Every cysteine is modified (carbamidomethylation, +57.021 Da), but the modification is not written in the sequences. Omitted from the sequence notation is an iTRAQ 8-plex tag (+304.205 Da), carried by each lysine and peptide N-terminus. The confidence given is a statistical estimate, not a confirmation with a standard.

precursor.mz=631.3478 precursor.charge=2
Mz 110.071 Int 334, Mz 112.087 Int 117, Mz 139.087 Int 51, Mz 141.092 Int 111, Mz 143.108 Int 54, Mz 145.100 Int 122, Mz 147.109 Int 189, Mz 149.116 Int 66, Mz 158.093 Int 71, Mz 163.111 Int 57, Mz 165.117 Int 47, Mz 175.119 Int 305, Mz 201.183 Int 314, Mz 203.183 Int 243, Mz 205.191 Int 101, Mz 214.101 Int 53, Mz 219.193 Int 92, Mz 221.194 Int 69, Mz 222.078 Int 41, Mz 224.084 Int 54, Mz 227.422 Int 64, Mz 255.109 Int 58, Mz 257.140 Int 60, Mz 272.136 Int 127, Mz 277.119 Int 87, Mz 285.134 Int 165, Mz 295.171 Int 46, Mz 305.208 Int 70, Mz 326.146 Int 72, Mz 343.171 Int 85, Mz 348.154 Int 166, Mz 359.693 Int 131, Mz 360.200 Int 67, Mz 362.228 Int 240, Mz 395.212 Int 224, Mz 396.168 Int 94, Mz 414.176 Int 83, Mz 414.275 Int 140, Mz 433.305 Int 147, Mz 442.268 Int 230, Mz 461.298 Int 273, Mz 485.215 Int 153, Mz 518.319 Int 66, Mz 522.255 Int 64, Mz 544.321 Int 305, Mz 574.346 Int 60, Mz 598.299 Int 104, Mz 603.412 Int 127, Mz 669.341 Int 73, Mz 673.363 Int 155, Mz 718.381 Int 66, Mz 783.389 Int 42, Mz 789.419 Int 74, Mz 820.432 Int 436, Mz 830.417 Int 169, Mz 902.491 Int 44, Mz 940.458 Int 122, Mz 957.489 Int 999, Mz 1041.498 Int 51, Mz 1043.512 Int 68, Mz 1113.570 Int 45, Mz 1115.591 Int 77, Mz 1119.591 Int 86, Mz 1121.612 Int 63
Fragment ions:
175.119 → y1
360.200 → y3
544.321 → y5
673.363 → y6
820.432 → y7
442.268 → b1
718.381 → b3
789.419 → b4
395.212 → b4^2+
158.093 → y1-NH3
272.136 → y2-NH3
343.171 → y3-NH3
414.275 → a1
348.154 → internal FEA
110.071 → Imm-H
112.087 → Imm-R-NH3
Ranking: {"HFEALANR": "confident"}
Modifications: only the fixed ones
Formula: C49[13C]7H88N17[15N]O15
Share of listed intensity explained: 34%
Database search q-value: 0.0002
Measured neutral mass: 1260.681 Da
Order not shown by the fragments: A6-N7

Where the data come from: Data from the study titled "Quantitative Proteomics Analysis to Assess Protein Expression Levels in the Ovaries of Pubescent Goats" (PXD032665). The sample analysed here came from Capra hircus. Sample details: strain: Anhui white goat; material: ovary; itraq mix: prepubertal and pubertal ovaries. The protease used was trypsin. Instrument: Q Exactive HF.